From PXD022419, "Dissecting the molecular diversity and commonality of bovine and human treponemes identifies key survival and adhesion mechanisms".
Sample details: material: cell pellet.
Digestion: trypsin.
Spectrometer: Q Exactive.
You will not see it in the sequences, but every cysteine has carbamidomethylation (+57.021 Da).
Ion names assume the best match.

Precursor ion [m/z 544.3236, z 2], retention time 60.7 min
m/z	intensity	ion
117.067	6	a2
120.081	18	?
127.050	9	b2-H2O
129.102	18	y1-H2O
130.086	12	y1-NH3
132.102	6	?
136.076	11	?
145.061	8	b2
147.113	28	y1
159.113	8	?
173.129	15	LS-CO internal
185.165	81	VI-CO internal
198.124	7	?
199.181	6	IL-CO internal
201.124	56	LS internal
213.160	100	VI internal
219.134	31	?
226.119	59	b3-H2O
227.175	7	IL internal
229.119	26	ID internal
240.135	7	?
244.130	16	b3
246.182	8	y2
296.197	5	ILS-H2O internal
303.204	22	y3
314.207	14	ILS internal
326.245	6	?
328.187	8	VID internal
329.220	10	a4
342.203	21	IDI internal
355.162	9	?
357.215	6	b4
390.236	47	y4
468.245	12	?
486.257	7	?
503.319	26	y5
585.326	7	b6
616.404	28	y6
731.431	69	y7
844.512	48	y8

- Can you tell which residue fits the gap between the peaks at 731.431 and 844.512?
  The distance between the peaks is 113.081, which fits the residue mass of leucine or isoleucine (L/I), 113.084.

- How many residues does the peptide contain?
  Residue count: 11.

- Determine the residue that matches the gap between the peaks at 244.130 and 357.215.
  The difference is 113.085, which corresponds to leucine or isoleucine (L/I), residue mass 113.084.

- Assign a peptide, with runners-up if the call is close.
  GSVIDILSGVK - almost certain